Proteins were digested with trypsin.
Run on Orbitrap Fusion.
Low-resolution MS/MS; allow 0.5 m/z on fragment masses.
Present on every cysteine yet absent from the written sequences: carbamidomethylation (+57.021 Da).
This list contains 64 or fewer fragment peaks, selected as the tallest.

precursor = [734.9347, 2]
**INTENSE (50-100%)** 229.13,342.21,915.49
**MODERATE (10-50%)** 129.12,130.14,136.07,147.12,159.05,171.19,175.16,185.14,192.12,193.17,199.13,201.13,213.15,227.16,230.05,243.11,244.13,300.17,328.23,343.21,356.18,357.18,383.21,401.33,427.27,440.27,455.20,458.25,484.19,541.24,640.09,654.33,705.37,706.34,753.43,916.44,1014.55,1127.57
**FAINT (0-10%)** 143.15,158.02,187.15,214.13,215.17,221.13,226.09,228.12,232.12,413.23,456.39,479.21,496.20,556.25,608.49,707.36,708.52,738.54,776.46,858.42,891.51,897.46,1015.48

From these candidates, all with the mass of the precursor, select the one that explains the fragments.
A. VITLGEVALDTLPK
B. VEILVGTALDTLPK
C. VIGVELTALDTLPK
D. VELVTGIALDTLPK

Pick B, VEILVGTALDTLPK. A count of matched b and y ions gives 7 for A, 11 for B, 6 for C and 7 for D.

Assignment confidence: very strong
Annotation:
- y1-H2O, 129.12
- y1, 147.12
- a2, 201.13
- y2-H2O, 226.09
- y2-NH3, 227.16
- b2, 229.13
- y2, 244.13
- b3, 342.21
- y3, 357.18
- a4, 427.27
- y4-H2O, 440.27
- b4, 455.20
- b4 iso1, 456.39
- y4, 458.25
- y5-NH3, 556.25
- y8, 858.42
- y9-H2O, 897.46
- y9, 915.49
- y9 iso1, 916.44
- y10, 1014.55
- y10 iso1, 1015.48
- y11, 1127.57